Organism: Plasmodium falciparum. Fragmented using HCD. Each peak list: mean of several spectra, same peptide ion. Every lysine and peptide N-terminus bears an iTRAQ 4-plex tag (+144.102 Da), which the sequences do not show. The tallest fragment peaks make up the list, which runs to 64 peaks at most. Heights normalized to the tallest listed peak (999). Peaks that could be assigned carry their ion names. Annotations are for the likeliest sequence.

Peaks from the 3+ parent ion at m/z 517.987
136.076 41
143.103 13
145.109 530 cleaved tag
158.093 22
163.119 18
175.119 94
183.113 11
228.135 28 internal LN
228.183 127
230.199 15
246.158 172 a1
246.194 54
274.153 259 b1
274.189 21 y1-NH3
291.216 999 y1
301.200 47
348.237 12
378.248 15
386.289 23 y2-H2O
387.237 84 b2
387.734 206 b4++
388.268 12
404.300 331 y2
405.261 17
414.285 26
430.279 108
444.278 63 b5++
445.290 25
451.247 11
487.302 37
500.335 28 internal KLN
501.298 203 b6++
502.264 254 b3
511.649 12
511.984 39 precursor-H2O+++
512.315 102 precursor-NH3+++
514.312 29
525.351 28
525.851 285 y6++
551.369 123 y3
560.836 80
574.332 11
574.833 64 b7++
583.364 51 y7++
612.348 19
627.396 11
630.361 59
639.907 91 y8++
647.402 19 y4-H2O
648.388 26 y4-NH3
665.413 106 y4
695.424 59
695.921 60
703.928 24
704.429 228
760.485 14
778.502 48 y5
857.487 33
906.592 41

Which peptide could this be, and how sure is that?
EIDKLNFIK
Confidence in the match: secure

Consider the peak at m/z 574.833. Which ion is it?
The peak at m/z 574.833 is b7++: the first 7 residues (EIDKLNF), charge 2+.

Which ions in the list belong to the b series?
b1, b2, b3, b4, b5, b6 and b7.

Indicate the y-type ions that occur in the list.
y1, y2, y3, y4, y5, y6, y7 and y8.